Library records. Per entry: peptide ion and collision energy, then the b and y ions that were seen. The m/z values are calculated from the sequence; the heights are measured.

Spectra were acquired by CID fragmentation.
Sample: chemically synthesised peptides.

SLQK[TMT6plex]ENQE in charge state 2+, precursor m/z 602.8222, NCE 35
201.123; 2 <b2>
276.119; 8 <y2>
329.182; 3 <b3>
390.162; 9 <y3>
408.245; 2 <b5++>
465.266; 11 <b6++>
502.764; 59 <y6++>
519.205; 6 <y4>
529.296; 100 <b7++>
559.306; 5 <y7++>
686.440; 18 <b4>
815.482; 23 <b5>
876.462; 22 <y5>
929.525; 19 <b6>
1004.521; 6 <y6>

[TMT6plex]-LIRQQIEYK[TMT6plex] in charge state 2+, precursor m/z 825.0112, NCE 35
343.254; 21 <b1>
376.276; 40 <y1>
434.782; 3 <b5++>
455.266; 6 <y5++>
456.338; 15 <b2>
491.324; 3 <b6++>
539.339; 87 <y2>
555.845; 21 <b7++>
597.346; 9 <y7++>
612.439; 20 <b3>
637.377; 13 <b8++>
653.888; 11 <y8++>
668.382; 30 <y3>
740.498; 10 <b4>
781.466; 50 <y4>
868.557; 11 <b5>
909.524; 13 <y5>
981.641; 16 <b6>
1037.583; 24 <y6>
1110.683; 100 <b7>
1193.684; 7 <y7>
1273.747; 29 <b8>
1306.768; 7 <y8>

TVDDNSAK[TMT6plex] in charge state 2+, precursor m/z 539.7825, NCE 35
201.123; 25 <b2>
316.150; 11 <b3>
324.698; 3 <y4++>
376.276; 100 <y1>
431.177; 40 <b4>
439.724; 38 <y6++>
447.313; 88 <y2>
489.259; 4 <y7++>
534.345; 45 <y3>
545.220; 1 <b5>
632.252; 20 <b6>
648.388; 24 <y4>
703.289; 11 <b7>
763.415; 16 <y5>
878.442; 81 <y6>

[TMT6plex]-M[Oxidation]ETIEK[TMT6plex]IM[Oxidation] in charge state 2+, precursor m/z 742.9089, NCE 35
377.206; 4 <b1>
506.248; 11 <b2>
603.844; 37 <b6++>
607.296; 5 <b3>
636.395; 23 <y3>
660.386; 100 <b7++>
720.380; 16 <b4>
765.438; 10 <y4>
849.423; 19 <b5>
878.522; 6 <y5>
979.570; 18 <y6>
1108.612; 7 <y7>

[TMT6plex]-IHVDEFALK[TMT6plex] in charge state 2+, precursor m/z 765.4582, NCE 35
343.254; 43 <b1>
376.276; 46 <y1>
418.758; 1 <y5++>
480.313; 50 <b2>
485.763; 2 <b6++>
489.360; 31 <y2>
521.282; 1 <b7++>
560.397; 34 <y3>
579.382; 30 <b3>
594.335; 26 <y8++>
694.409; 100 <b4>
707.465; 45 <y4>
823.451; 26 <b5>
836.508; 94 <y5>
951.535; 87 <y6>
970.520; 19 <b6>
1041.557; 28 <b7>
1050.603; 45 <y7>
1154.641; 24 <b8>
1187.662; 80 <y8>

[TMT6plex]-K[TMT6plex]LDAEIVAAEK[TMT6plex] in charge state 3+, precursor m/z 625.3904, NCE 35
294.218; 2 <b1++>
350.760; 4 <b2++>
376.276; 22 <y1>
408.273; 83 <b3++>
443.792; 8 <b4++>
494.797; 13 <y7++>
505.318; 29 <y2>
508.313; 89 <b5++>
564.855; 100 <b6++>
576.355; 54 <y3>
587.428; 1 <b1>
614.389; 90 <b7++>
647.393; 69 <y4>
649.908; 57 <b8++>
685.426; 34 <b9++>
746.461; 41 <y5>
749.948; 21 <b10++>
815.539; 2 <b3>
859.545; 37 <y6>
886.576; 1 <b4>
988.588; 3 <y7>
1015.619; 7 <b5>
1059.625; 19 <y8>
1128.703; 5 <b6>
1174.652; 1 <y9>
1227.771; 1 <b7>